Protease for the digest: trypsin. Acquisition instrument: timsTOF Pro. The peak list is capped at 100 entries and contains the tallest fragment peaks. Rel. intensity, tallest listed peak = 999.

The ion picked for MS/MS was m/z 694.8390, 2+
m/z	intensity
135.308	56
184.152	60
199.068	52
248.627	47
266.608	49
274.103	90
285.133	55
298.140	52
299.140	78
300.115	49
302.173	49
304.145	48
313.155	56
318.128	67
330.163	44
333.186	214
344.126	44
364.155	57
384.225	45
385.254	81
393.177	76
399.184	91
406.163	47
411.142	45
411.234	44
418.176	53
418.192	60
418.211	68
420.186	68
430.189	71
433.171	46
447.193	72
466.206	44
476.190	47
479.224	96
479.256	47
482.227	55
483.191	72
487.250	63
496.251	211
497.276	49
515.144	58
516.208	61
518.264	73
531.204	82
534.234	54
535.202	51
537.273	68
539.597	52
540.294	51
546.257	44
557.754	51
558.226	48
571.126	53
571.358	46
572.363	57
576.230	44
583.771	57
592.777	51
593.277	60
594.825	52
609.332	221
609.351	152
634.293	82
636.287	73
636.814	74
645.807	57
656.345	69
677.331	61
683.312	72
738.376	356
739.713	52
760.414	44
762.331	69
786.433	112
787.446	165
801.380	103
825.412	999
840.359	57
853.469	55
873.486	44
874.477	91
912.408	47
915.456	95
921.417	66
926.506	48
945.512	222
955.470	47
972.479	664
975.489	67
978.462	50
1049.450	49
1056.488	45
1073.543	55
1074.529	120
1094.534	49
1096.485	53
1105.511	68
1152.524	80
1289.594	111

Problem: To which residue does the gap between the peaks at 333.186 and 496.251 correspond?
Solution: The spacing of 163.065 matches tyrosine (Y), whose residue mass is 163.063.

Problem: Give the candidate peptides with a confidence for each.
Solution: VSETFSEIYASR
Match confidence: 0.99
Not ruled out: -

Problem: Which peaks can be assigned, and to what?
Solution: 333.186 = y3, 496.251 = y4, 609.332 = y5, 738.376 = y6, 825.412 = y7, 972.479 = y8, 1073.543 = y9, 537.273 = y9(2+), 1289.594 = y11, 1056.488 = b9, 479.224 = y4-NH3, 955.470 = y8-NH3, 592.777 = y10-H2O(2+), 593.277 = y10-NH3(2+), 636.287 = y11-H2O(2+), 298.140 = b3-H2O, 399.184 = b4-H2O, 546.257 = b5-H2O, 762.331 = b7-H2O, 318.128 = internal-SET, 330.163 = internal-SEI